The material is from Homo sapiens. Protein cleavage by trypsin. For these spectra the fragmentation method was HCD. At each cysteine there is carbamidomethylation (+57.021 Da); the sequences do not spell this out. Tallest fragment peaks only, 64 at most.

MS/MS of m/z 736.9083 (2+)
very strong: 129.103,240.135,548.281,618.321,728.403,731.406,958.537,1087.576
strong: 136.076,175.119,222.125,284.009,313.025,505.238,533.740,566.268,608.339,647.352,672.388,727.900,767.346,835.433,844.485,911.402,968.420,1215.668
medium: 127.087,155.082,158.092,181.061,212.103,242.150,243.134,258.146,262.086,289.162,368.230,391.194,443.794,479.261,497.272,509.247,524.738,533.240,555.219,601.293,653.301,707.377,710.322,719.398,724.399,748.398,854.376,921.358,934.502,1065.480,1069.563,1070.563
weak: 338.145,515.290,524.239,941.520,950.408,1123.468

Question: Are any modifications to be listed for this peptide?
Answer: No, none to report.

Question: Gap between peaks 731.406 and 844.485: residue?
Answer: Gap of 113.079 observed, consistent with residue mass 113.084 for leucine or isoleucine (L/I).

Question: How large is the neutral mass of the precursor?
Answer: 1471.802 Da, found by subtracting 1.00728 from the m/z and multiplying the difference by 2.

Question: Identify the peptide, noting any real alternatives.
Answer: EKKENLLLNSER, probability 99%

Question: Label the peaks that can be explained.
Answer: 1087.576 y9 | 731.406 y6 | 958.537 y8 | 618.321 y5 | 728.403 p-H2O++ M+1 | 240.135 b2-H2O | 727.900 p-H2O++ | 505.238 y4 | 608.339 y10++ | 175.119 y1 | 844.485 y7 | 1215.668 y10 | 672.388 y11++ | 391.194 y3 | 497.272 b4-H2O | 368.230 b3-H2O | 1070.563 y9-H2O M+1 | 724.399 b6-H2O | 158.092 y1-NH3 | 258.146 b2 | 1069.563 y9-H2O | 601.293 y5-NH3

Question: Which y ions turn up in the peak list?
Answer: y1, y3, y4, y5, y6, y7, y8, y9, y10 and y11.

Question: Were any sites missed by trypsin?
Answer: n = 2; after K2 and K3.

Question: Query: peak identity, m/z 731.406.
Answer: The identity of the m/z 731.406 peak is y6: the last 6 residues (LLNSER), charge 1+.